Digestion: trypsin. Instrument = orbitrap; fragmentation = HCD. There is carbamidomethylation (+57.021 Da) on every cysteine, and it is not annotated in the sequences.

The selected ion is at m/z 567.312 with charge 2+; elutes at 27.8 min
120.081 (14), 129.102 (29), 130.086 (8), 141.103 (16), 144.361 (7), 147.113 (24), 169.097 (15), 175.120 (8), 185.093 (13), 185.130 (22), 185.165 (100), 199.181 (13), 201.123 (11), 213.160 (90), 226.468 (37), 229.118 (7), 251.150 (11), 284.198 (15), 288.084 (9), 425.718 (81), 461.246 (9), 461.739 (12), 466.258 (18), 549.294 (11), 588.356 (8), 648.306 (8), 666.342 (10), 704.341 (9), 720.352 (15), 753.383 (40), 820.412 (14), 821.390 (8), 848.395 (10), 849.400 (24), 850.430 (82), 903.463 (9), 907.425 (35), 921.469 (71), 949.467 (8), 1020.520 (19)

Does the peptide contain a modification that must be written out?
None.

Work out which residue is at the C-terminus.
Lysine, K.

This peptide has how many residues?
It has 11 residues.

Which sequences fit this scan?
LVAPSAEFTAK (secure, 99%)

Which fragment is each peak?
120.081 imm(F)
129.102 y1-H2O
130.086 y1-NH3
141.103 int(AP-CO)
147.113 y1
169.097 int(AP)
185.093 int(PS)
185.165 a2
201.123 y2-NH3
213.160 b2
284.198 b3
425.718 y8++
461.246 y9++
466.258 y4
666.342 y6
753.383 y7
850.430 y8
903.463 y9-H2O
921.469 y9
1020.520 y10